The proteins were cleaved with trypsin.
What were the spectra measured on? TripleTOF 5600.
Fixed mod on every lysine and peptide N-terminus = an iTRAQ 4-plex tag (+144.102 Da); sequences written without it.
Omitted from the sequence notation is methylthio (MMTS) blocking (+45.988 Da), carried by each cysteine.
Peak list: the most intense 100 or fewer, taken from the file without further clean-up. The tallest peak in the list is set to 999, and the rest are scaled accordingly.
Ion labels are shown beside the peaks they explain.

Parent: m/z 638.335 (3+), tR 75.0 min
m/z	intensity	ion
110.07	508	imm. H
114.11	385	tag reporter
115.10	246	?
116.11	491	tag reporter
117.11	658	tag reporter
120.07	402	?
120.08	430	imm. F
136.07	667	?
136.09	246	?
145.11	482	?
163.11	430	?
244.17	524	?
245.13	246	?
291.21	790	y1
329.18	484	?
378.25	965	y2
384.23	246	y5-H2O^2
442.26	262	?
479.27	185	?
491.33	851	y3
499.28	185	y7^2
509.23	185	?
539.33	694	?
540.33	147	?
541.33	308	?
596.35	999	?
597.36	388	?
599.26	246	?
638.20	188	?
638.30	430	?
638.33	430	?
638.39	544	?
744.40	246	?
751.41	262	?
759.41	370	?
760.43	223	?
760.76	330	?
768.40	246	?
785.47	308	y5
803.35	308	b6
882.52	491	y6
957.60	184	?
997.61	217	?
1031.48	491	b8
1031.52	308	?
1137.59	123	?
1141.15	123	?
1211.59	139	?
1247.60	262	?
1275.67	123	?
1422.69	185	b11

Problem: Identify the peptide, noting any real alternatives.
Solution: HEGMFGIDPFFISK
Confidence in the match: 99%

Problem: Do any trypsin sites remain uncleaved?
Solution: Count: 0.

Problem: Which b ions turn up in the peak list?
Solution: b6, b8 and b11.